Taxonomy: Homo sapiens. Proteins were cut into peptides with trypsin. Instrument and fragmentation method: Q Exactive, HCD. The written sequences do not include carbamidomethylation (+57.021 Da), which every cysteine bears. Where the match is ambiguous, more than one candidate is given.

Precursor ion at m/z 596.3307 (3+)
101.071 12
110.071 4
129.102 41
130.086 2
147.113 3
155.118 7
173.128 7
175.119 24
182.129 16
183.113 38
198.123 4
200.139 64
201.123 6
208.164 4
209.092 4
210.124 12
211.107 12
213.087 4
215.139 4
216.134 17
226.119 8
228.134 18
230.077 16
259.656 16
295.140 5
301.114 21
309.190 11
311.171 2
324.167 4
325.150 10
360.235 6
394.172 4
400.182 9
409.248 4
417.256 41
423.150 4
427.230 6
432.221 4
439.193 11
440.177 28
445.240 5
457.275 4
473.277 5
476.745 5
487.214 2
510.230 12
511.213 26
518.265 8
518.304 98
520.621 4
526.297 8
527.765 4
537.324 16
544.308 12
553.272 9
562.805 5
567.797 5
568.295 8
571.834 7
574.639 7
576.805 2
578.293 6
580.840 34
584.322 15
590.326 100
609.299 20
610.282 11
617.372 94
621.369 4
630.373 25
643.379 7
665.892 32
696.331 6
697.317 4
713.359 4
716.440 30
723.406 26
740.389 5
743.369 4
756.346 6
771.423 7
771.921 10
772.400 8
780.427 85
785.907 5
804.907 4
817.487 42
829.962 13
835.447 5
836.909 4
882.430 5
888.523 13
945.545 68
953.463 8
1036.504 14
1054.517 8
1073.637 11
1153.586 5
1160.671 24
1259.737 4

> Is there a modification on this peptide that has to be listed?
None to report.

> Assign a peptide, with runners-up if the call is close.
QVNDAVSKGATVVTGGKR
Posterior probability: 99%
Could also be: none found

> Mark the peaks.
a1 (101.07) | internal TV-CO (173.13) | y1 (175.12) | internal TV-H2O (183.11) | internal SK-H2O (198.12) | a2 (200.14) | internal TV (201.12) | b2-H2O (210.12) | b2-NH3 (211.11) | internal SK (216.13) | b2 (228.13) | internal ND (230.08) | y5++ (259.66) | internal NDA (301.11) | y6++ (309.19) | b3-H2O (324.17) | b3-NH3 (325.15) | y3 (360.24) | internal VNDA (400.18) | y8++ (409.25) | y4 (417.26) | b4-H2O (439.19) | b4-NH3 (440.18) | y10++ (473.28) | b10-H2O++ (476.75) | b5-H2O (510.23) | b5-NH3 (511.21) | y5 (518.30) | y16+++ (520.62) | b11-NH3++ (527.77) | y11++ (537.32) | y12-H2O++ (571.83) | b12-H2O++ (576.81) | y12++ (580.84) | precursor-H2O+++ (590.33) | b6-H2O (609.30) | b6-NH3 (610.28) | y6 (617.37) | y13-H2O++ (621.37) | y13++ (630.37) | y14++ (665.89) | b7-H2O (696.33) | b7-NH3 (697.32) | y7 (716.44) | y15++ (723.41) | y16-H2O++ (771.42) | y16-NH3++ (771.92) | y16++ (780.43) | y8 (817.49) | y17++ (829.96) | b9-NH3 (882.43) | y9 (888.52) | y10 (945.55) | b10-NH3 (953.46) | b11-NH3 (1054.52) | y11 (1073.64) | b12-NH3 (1153.59) | y12 (1160.67) | y13 (1259.74)